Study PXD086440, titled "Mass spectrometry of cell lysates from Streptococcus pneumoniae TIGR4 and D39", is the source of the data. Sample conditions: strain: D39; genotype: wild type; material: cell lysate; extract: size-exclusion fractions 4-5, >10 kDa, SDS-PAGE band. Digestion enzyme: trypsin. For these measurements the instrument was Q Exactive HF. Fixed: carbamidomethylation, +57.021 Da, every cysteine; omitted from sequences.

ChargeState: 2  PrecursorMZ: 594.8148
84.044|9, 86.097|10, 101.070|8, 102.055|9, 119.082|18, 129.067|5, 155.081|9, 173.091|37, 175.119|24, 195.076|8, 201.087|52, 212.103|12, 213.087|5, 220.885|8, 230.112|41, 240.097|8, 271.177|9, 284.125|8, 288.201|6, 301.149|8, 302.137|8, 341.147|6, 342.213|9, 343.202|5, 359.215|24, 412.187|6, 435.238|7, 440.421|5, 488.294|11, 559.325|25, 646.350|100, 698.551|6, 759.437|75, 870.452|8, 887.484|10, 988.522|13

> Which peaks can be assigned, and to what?
- 175.119: y1
- 288.201: y2
- 559.325: y5
- 646.350: y6
- 759.437: y7
- 887.484: y8
- 201.087: b2
- 302.137: b3
- 271.177: y2-NH3
- 342.213: y3-NH3
- 870.452: y8-NH3
- 435.238: y8-H2O^2
- 284.125: b3-H2O
- 412.187: b4-H2O
- 173.091: a2
- 212.103: internal TQ-H2O
- 230.112: internal TQ
- 84.044: E-H2O immonium
- 86.097: L/I immonium
- 101.070: Q immonium
- 102.055: E immonium

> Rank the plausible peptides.
AETQLSAEALR
Posterior probability: 99%
Also possible: none

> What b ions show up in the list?
b2 and b3.